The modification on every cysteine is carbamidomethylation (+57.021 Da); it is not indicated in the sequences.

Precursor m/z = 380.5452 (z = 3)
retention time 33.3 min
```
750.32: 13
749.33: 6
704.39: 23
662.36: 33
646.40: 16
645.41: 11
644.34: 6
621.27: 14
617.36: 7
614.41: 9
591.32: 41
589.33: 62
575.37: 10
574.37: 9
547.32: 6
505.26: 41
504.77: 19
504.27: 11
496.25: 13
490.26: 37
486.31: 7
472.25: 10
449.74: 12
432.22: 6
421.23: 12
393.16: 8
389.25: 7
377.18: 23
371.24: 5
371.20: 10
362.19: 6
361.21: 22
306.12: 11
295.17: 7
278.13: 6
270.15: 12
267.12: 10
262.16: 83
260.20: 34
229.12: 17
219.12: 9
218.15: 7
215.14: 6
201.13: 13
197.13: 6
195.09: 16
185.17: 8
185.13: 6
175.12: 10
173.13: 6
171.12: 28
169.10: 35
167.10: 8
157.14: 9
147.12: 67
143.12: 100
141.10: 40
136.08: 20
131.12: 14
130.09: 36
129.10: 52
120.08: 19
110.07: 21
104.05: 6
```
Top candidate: LQGHSLDELK, probability 99%
Modifications: none; Formula: C49H82N14O17; Calculated mass: 1138.5982 Da; Matched intensity: 28%; Backbone bonds with an ion: 8 of 9; Residues the ladder does not order: L1-Q2
Peak annotations: 147.12 is y1; 129.10 is y1-H2O; 505.26 is b5-H2O; 130.09 is y1-NH3; 260.20 is y2; 704.39 is y6; 110.07 is immonium H; 504.77 is y9-H2O 2+; 421.23 is y7 2+; 449.74 is y8 2+; 504.27 is y4; 389.25 is y3; 617.36 is y5

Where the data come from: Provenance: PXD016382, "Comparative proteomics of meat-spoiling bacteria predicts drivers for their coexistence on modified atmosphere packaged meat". Experimental condition: material: bacterial cells; medium: meat simulation medium; time: exponential growth phase. Digestion was done with trypsin. Note that the data were acquired on Q Exactive HF-X with HCD fragmentation.